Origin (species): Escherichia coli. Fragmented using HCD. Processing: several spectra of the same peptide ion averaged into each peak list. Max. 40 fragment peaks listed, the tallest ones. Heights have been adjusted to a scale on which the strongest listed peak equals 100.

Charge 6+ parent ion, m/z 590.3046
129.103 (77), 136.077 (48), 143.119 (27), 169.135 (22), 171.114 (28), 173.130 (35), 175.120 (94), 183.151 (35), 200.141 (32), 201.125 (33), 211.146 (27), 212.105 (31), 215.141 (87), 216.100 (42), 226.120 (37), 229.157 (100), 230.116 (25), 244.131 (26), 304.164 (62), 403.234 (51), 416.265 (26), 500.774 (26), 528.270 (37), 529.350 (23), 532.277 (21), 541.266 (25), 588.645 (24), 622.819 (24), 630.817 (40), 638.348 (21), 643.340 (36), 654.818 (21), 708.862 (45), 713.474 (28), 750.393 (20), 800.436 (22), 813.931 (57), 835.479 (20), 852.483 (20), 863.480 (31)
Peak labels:
175.120: y1
304.164: y2
813.931: b14(2+)
403.234: y3
708.862: b12(2+)
630.817: y11(2+)
643.340: b11(2+)
212.105: int TAG-H2O
863.480: b7
500.774: b8(2+)
230.116: int TAG
588.645: b15(3+)
532.277: y4
835.479: a7
750.393: b6
Candidate peptides:
  DVLREHIHIDGMPLHIIDTAGLREASDEVER	0.90
Mods: none | Calculated monoisotopic mass: 3535.7842 Da | Intensity explained: 39% | From protein: tRNA modification GTPase MnmE (mnmE, P25522) | Location: 253-283 | Protein's organism: Escherichia coli | Residues the ladder does not order: D1-H6, I9-G11, P13-L14, I16-A20, G21-D27